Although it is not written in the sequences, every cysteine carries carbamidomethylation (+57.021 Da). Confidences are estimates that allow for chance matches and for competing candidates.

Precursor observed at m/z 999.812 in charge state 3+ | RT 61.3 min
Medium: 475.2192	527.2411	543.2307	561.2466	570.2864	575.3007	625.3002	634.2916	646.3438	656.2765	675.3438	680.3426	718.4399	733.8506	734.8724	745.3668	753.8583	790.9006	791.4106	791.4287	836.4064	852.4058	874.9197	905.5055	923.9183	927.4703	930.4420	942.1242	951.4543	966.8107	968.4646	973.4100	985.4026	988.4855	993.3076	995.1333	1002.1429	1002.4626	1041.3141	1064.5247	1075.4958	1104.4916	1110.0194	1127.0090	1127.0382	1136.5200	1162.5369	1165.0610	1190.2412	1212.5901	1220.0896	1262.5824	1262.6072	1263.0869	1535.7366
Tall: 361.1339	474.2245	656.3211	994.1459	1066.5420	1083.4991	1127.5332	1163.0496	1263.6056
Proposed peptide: ASSDLSIASSEEDKLSQNACILESVSEK 0.90
Mods: only the fixed ones; Formula: C122H205N33O52S; Monoisotopic mass: 2996.4132 Da; Bond coverage: 9 of 27; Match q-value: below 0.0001; Source protein: STE20-like serine/threonine-protein kinase (SLK, Q9H2G2)
Peak assignments: {"791.4106": "y7", "1064.5247": "y9", "625.3002": "y11++", "1083.4991": "y19++", "1127.0382": "y20++", "1162.5369": "y21++", "1262.6072": "y23++", "361.1339": "b4", "474.2245": "b5", "561.2466": "b6", "745.3668": "b8", "874.9197": "b17++", "680.3426": "y12-H2O++", "543.2307": "b6-H2O", "656.3211": "b7-H2O", "994.1459": "parent-NH3+++", "1127.5332": "y20++ M+1"}

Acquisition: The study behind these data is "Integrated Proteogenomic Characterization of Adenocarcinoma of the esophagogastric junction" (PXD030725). Species of origin: Homo sapiens. Recorded for this sample: material: esophagogastric junction tissue. Digestion was done with trypsin. Run on autoflex.